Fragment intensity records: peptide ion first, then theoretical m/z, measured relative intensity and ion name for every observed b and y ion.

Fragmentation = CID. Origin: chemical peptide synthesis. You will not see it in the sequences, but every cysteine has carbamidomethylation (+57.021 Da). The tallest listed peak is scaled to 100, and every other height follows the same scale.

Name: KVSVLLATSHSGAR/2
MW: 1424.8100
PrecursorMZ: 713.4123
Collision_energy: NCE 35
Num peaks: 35
228.1707 2 b2
246.1561 2 y2
303.1775 4 y3
315.2027 2 b3
356.2418 2 b7²⁺
358.1777 1 y7²⁺
390.2096 14 y4
393.6963 2 y8²⁺
414.2711 8 b4
450.2383 3 y9²⁺
450.2816 3 b9²⁺
506.7803 7 y10²⁺
527.2685 40 y5
527.3552 40 b5
556.3146 3 y11²⁺
562.3271 1 b11²⁺
590.8379 6 b12²⁺
599.8306 51 y12²⁺
614.3005 35 y6
626.3564 3 b13²⁺
640.4392 37 b6
649.3647 86 y13²⁺
715.3482 1 y7
786.3853 100 y8
812.5240 14 b8
899.4694 84 y9
899.5560 84 b9
1012.5534 45 y10
1036.6150 9 b10
1111.6218 9 y11
1123.6470 5 b11
1180.6685 3 b12
1198.6538 20 y12
1251.7056 4 b13
1297.7223 4 y13

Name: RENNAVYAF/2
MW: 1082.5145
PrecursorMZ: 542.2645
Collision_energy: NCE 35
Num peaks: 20
166.0863 8 y1
237.1234 13 y2
257.6221 1 b4²⁺
286.1510 1 b2
293.1406 1 b5²⁺
342.6748 1 b6²⁺
400.1867 25 y3
400.1939 25 b3
424.2065 29 b7²⁺
459.7250 100 b8²⁺
499.2551 3 y4
514.2368 1 b4
570.2922 1 y5
585.2739 5 b5
684.3351 43 y6
684.3423 43 b6
798.3781 1 y7
847.4057 30 b7
918.4428 26 b8
927.4207 1 y8

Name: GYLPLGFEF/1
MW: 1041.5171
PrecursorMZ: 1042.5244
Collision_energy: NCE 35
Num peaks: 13
295.1288 1 y2
334.1761 1 b3
431.2289 1 b4
442.1973 1 y3
499.2187 1 y4
544.3130 12 b5
601.3344 5 b6
612.3028 1 y5
709.3555 100 y6
748.4028 19 b7
822.4396 19 y7
877.4454 40 b8
985.5029 1 y8

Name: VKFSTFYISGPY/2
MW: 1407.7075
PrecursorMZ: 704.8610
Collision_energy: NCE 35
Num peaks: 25
228.1707 4 b2
279.1339 73 y2
336.1554 27 y3
355.6972 1 b6²⁺
375.2391 4 b3
423.1874 48 y4
437.2289 1 b7²⁺
462.2711 5 b4
536.2715 38 y5
537.2869 9 b9²⁺
563.3188 13 b5
614.3240 5 b11²⁺
655.3268 2 y11²⁺
699.3348 1 y6
710.3872 41 b6
846.4033 24 y7
873.4505 50 b7
947.4509 10 y8
986.5346 100 b8
1034.4829 5 y9
1073.5667 44 b9
1130.5880 36 b10
1181.5514 34 y10
1227.6409 1 b11
1309.6464 1 y11

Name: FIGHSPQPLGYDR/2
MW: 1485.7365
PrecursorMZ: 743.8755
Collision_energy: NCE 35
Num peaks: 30
261.1598 2 b2
290.1459 3 y2
318.1812 1 b3
320.1661 1 b6²⁺
384.1954 1 b7²⁺
453.2092 4 y3
455.2401 23 b4
473.2431 4 y8²⁺
489.2638 2 b9²⁺
510.2307 16 y4
516.7591 4 y9²⁺
517.7745 7 b10²⁺
542.2722 60 b5
599.3062 4 b11²⁺
613.7993 14 y11²⁺
623.3148 11 y5
639.3250 4 b6
670.3413 10 y12²⁺
720.3675 37 y6
767.3835 14 b7
848.4261 3 y7
864.4363 1 b8
945.4789 100 y8
977.5203 5 b9
1032.5109 43 y9
1034.5417 45 b10
1169.5698 1 y10
1197.6051 1 b11
1226.5913 4 y11
1312.6321 2 b12

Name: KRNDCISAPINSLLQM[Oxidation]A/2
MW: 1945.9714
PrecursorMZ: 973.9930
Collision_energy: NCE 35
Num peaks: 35
285.2033 2 b2
365.1489 6 y3
399.2463 2 b3
473.2322 3 b8²⁺
478.2330 5 y4
514.2732 13 b4
521.7585 1 b9²⁺
578.3006 2 b10²⁺
591.3171 1 y5
635.3221 1 b11²⁺
674.3039 2 b5
678.3491 10 y6
678.8381 10 b12²⁺
735.3801 5 b13²⁺
787.3879 20 b6
792.3920 15 y7
855.9514 48 b15²⁺
874.4200 24 b7
905.4761 9 y8
929.4691 92 b16²⁺
945.4571 100 b8
1002.5289 22 y9
1042.5099 4 b9
1073.5659 10 y10
1155.5939 15 b10
1160.5980 6 y11
1269.6368 14 b11
1273.6820 4 y12
1356.6688 4 b12
1433.7126 4 y13
1469.7529 16 b13
1582.8370 8 b14
1662.7826 1 y15
1710.8955 3 b15
1818.8837 1 y16

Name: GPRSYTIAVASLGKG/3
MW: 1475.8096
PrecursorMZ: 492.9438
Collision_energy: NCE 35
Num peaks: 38
131.0815 1 y3²⁺
156.0949 1 b3²⁺
204.1343 6 y2
231.1396 2 y5²⁺
261.1557 43 y3
266.6581 2 y6²⁺
281.1426 2 b5²⁺
311.1826 3 b3
316.1923 11 y7²⁺
331.6665 3 b6²⁺
351.7109 28 y8²⁺
374.2398 36 y4
388.2085 30 b7²⁺
398.2146 17 b4
408.2529 12 y9²⁺
423.7271 67 b8²⁺
461.2718 80 y5
473.2613 100 b9²⁺
508.7798 39 b10²⁺
532.3090 67 y6
540.3084 4 y11²⁺
552.2958 36 b11²⁺
561.2780 4 b5
608.8379 68 b12²⁺
631.3774 40 y7
637.3486 36 b13²⁺
662.3256 7 b6
701.3961 75 b14²⁺
702.4145 39 y8
710.4014 3 y14²⁺
775.4097 16 b7
815.4985 2 y9
846.4468 17 b8
916.5462 1 y10
945.5153 1 b9
1016.5524 1 b10
1079.6095 1 y11
1273.6899 1 b13

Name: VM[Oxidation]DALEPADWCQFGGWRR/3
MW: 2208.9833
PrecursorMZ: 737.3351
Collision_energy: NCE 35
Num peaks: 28
247.1111 6 b2
259.1533 1 y3²⁺
316.1748 1 y5²⁺
331.2201 1 y2
362.1380 10 b3
433.1751 9 b4
453.7383 1 y7²⁺
517.2994 1 y3
546.2592 8 b5
574.3209 1 y4
626.7933 24 y9²⁺
631.3423 2 y5
675.3018 13 b6
684.3068 2 y10²⁺
719.8253 12 y11²⁺
768.3517 100 y12²⁺
772.3546 1 b7
778.4107 1 y6
832.8730 68 y13²⁺
843.3917 1 b8
889.4150 83 y14²⁺
906.4693 1 y7
958.4186 3 b9
1018.4431 1 b17²⁺
1066.5000 1 y8
1144.4979 1 b10
1252.5792 1 y9
1636.6770 1 b14

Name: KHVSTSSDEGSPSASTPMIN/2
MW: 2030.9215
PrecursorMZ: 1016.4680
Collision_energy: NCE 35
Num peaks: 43
365.2296 1 b3
377.1853 1 y3
452.2616 1 b4
474.2381 16 y4
553.3093 2 b5
558.2518 2 b11²⁺
575.2858 3 y5
606.7782 1 b12²⁺
640.3413 2 b6
650.2942 1 b13²⁺
662.3178 2 y6
685.8127 1 b14²⁺
727.3734 1 b7
729.3288 1 b15²⁺
733.3549 1 y7
779.8526 2 b16²⁺
820.3869 1 y8
828.3790 1 b17²⁺
842.4003 9 b8
893.8992 18 b18²⁺
917.4397 17 y9
950.4413 100 b19²⁺
952.4205 23 y19²⁺
971.4429 8 b9
1004.4717 2 y10
1028.4644 2 b10
1061.4932 3 y11
1115.4963 18 b11
1190.5358 4 y12
1212.5491 1 b12
1299.5812 4 b13
1305.5627 1 y13
1370.6183 13 b14
1392.5947 1 y14
1457.6503 7 b15
1479.6268 1 y15
1558.6980 24 b16
1580.6744 1 y16
1655.7507 1 b17
1667.7065 1 y17
1766.7749 1 y18
1786.7913 1 b18
1903.8339 1 y19

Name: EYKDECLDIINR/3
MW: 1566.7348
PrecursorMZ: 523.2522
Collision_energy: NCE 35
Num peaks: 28
175.1190 2 y1
201.6266 5 y3²⁺
258.1686 9 y4²⁺
289.1619 23 y2
293.1132 1 b2
315.6821 10 y5²⁺
333.1425 1 b5²⁺
372.2242 6 y6²⁺
402.2459 100 y3
421.2082 1 b3
452.2395 4 y7²⁺
469.6998 4 b7²⁺
515.3300 35 y4
527.2133 1 b8²⁺
536.2351 1 b4
583.7554 11 b9²⁺
630.3569 59 y5
638.3217 3 y10²⁺
640.2974 2 b10²⁺
665.2777 1 b5
697.3188 1 b11²⁺
719.8534 1 y11²⁺
743.4410 6 y6
825.3083 1 b6
903.4717 1 y7
938.3924 1 b7
1053.4193 2 b8
1166.5034 1 b9